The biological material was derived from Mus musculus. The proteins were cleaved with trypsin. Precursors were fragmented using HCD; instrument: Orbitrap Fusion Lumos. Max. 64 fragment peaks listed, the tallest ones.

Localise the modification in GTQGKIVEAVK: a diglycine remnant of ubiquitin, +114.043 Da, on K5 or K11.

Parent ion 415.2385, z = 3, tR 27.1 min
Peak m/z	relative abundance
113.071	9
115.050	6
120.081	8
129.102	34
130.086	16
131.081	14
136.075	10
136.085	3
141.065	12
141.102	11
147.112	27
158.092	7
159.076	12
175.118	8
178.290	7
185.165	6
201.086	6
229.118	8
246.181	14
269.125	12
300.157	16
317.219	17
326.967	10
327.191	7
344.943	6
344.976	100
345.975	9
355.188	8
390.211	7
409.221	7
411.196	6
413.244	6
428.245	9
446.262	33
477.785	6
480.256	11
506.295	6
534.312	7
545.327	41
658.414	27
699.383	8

With the modification on K5 there is a fit to y4 at 446.262, y5 at 545.327 and y6 at 658.414; with it on K11 there is not. The peptide is GTQGK(gg)IVEAVK; the site is K5.

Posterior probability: 99%
Peak annotations:
y1-H2O	129.102
y1-NH3	130.086
a2	131.081
b2-H2O	141.065
y1	147.112
b2	159.076
internal-EA	201.086
internal-VE	229.118
y2	246.181
b3-H2O	269.125
internal-VEA	300.157
y3	317.219
y4-H2O	428.245
y4	446.262
y9-H2O^2	534.312
y5	545.327
y6	658.414
b6	699.383